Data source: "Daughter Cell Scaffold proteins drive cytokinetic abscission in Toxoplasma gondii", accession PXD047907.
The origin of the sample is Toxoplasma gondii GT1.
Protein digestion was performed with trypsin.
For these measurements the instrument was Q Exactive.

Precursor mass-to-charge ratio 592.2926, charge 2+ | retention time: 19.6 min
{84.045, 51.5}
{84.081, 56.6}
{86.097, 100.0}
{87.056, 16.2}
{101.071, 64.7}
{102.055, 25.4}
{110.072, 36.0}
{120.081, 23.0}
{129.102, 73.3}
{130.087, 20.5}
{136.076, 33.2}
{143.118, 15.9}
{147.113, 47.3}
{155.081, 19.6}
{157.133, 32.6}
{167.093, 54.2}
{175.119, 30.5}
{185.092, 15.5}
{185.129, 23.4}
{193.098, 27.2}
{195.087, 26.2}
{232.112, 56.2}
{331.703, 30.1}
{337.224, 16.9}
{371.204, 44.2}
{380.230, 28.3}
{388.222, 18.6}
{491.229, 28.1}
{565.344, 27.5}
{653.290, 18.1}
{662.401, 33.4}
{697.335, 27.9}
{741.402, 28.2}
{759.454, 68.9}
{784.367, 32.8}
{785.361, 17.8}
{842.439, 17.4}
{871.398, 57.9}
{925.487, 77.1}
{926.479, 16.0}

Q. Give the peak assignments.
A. 84.045 imm Q-NH3; 84.081 imm K-NH3; 86.097 imm L/I; 101.071 imm Q; 129.102 y1-H2O; 130.087 y1-NH3; 136.076 imm Y; 147.113 y1; 157.133 a2; 185.129 b2; 491.229 y9-H2O++; 697.335 y6; 784.367 y7; 871.398 y8

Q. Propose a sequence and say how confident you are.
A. LAQSSGAC(+57.02)YVK (99%)